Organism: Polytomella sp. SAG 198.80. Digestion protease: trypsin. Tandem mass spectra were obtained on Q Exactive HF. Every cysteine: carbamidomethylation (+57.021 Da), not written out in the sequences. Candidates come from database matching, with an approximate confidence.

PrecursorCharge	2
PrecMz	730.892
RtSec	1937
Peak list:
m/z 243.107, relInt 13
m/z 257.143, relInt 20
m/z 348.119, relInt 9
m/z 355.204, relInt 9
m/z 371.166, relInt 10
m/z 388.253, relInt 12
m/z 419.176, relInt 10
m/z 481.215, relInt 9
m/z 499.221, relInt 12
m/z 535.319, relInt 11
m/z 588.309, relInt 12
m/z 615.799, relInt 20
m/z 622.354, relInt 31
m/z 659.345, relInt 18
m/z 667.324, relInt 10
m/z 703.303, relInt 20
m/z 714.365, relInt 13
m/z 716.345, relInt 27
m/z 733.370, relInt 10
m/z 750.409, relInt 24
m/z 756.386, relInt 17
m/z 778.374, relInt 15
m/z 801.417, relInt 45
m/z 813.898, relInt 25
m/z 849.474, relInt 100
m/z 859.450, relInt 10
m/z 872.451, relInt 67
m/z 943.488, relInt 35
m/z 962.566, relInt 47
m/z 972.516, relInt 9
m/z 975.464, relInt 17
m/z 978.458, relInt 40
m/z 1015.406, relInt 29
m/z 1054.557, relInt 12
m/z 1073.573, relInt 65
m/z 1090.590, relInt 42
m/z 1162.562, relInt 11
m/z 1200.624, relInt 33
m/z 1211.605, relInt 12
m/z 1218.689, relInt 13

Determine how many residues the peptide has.
12 residues long.

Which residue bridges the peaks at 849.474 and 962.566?
A residue mass of 113.084, that of leucine or isoleucine (L/I), matches the observed gap of 113.092.

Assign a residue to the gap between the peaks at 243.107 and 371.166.
The distance between the peaks is 128.059, which fits the residue mass of glutamine (Q), 128.059.

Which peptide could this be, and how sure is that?
- NQQQIVQSFLQK - confident

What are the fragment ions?
849.474 is y7 | 962.566 is y8 | 622.354 is y5 | 750.409 is y6 | 1218.689 is y10 | 243.107 is b2 | 388.253 is y3 | 499.221 is b4 | 535.319 is y4 | 371.166 is b3 | 481.215 is b4-H2O

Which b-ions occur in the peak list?
b2, b3 and b4.

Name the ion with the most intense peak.
m/z 849.474, ion y7, the last 7 residues (VQSFLQK), charge 1+.